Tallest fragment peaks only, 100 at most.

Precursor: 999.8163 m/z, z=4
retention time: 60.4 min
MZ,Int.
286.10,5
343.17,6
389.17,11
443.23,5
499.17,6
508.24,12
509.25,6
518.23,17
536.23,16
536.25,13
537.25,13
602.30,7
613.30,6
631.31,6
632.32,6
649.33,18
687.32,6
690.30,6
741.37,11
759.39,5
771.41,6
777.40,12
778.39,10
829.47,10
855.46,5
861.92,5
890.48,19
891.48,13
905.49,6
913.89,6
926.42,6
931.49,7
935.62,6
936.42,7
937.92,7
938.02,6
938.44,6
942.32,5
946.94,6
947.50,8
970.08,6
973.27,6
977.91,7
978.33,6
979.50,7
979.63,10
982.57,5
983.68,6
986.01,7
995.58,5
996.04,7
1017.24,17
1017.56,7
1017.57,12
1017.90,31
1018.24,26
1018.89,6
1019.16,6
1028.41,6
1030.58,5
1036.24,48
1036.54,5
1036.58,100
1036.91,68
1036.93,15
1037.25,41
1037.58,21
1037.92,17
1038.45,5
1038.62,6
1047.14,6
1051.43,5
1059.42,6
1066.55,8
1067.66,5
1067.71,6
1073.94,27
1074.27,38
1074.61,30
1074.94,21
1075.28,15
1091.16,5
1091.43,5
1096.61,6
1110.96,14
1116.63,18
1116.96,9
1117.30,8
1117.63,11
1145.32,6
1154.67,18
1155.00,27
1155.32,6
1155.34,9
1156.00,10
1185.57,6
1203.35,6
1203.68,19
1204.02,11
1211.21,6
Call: STSLFLQIGPGDFLVHHAIALGLHTTTLILVKGALDAR
Est. probability: 0.90
Molecular formula: C184H299N49O50 | Calculated monoisotopic mass: 3995.2360 Da | Error: +0.0 ppm | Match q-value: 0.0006 | Measured neutral mass: 3995.236 Da
Assignments: 1036.58: y30+++, 1017.90: b19++, 1074.61: y21++, 1203.68: y34+++, 890.48: b8, 1154.67: y33+++, 649.33: b6, 518.23: b5-H2O, 536.23: b5, 891.48: b8 13C, 508.24: a5, 777.40: b7, 389.17: b4, 829.47: y8, 1116.96: y32+++, 947.50: b9, 602.30: y6, 1211.21: y23++, 343.17: y3-H2O, 631.31: b6-H2O

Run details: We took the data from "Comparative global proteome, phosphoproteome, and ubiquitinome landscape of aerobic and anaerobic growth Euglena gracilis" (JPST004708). Taxonomy: Euglena gracilis. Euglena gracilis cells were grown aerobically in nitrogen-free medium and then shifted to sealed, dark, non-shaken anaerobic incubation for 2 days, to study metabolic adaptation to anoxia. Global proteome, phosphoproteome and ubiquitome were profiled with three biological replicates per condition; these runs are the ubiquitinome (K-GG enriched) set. The sample: strain: NIES-48; material: cells; treatment: aerobic; medium: nitrogen-free modified Cramer-Myers medium pH 3.5; extract: K-epsilon-GG ubiquitin remnant peptide enrichment; method: timsTOF HT, 60 min gradient, DDA. Digested with trypsin. Fragment m/z values are accurate only to about 0.5.